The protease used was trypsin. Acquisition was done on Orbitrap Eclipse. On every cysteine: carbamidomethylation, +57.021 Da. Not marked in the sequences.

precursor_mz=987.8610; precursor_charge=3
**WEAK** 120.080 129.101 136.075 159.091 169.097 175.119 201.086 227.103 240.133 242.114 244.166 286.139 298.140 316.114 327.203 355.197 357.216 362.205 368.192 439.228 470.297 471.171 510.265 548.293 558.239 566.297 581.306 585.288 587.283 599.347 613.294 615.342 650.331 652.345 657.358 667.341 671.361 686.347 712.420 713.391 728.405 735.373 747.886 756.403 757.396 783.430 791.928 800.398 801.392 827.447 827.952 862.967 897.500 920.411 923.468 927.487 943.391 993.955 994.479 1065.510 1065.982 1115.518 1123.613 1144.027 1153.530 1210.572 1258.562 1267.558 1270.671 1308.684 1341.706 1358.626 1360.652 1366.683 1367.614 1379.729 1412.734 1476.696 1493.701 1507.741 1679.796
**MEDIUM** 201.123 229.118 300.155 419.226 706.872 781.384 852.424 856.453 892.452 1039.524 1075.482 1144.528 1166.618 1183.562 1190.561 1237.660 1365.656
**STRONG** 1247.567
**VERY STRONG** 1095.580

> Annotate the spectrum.
y13	1095.580
y14	1166.618
y15	1237.660
b13^2	706.872
y10	856.453
b14^2	756.403
b15^2	791.928
y16	1308.684
b12^2	671.361
y11	927.487
y13^2	548.293
internal PEA	298.140
y7	657.358
immonium F	120.080
b13	1412.734
b16^2+i	827.952
internal PEAFAA	587.283
y1-18	129.101
y2	244.166
b16^2	827.447
internal PAAGAA	439.228
y17	1379.729
internal AAP	240.133
b4	470.297
b17^2	862.967
b6	712.420
b12	1341.706
b10	1123.613
b11	1270.671
internal PAAGA	368.192
b3	357.216

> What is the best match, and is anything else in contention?
IKDILENPEAFAAVAAAAAPAAGAAAAAEAPK
Confidence: secure

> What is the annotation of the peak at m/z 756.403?
The peak at m/z 756.403 is assigned to b14^2, which represents the first 14 residues (IKDILENPEAFAAV), charge 2+.

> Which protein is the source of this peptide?
60S acidic ribosomal protein P0 (RPP0, A0A125YFP1), residues 266 to 297.

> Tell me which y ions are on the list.
y2, y7, y10, y11, y13, y14, y15, y16 and y17.

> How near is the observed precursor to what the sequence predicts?
Taking 987.8609 as the calculated m/z, the error equals +0.1 ppm.